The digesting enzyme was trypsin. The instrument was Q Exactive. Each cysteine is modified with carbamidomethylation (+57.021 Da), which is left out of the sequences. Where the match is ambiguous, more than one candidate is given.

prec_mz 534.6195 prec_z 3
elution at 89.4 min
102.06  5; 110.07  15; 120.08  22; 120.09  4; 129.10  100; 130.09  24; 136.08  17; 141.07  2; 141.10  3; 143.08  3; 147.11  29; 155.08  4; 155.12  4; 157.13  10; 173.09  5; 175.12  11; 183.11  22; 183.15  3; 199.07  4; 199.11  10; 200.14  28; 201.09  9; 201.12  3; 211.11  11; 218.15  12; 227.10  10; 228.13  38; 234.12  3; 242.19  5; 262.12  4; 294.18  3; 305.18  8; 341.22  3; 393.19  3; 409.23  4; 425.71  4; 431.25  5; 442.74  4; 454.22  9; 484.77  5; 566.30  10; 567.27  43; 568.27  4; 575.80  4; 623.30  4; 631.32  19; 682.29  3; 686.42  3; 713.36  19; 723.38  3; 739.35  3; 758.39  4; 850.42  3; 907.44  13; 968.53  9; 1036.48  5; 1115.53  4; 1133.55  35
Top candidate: LNLKPEGHFNFSAK
Reliability: high
Modifications: none; Share of listed intensity explained: 76%; Cleavages seen: 12 of 13; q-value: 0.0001; Precursor neutral mass: 1600.837 Da
Peak labels: {"y1-H2O": 129.10, "y10++": 567.27, "b2": 228.13, "y10": 1133.55, "y1": 147.11, "a2": 200.14, "y1-NH3": 130.09, "immonium F": 120.08, "y11++": 631.32, "y6": 713.36, "immonium H": 110.07, "y8": 907.44, "y2": 218.15, "b2-NH3": 211.11, "PE internal": 227.10, "PE-CO internal": 199.11, "y5": 566.30, "y8++": 454.22, "y3": 305.18, "LK internal": 242.19, "y9": 1036.48, "immonium E": 102.06, "y7++": 425.71, "b10++": 575.80, "FN internal": 262.12, "y10-H2O": 1115.53, "FN-CO internal": 234.12, "y7": 850.42, "PEGHFN internal": 682.29, "b3": 341.22, "y2-NH3": 201.12}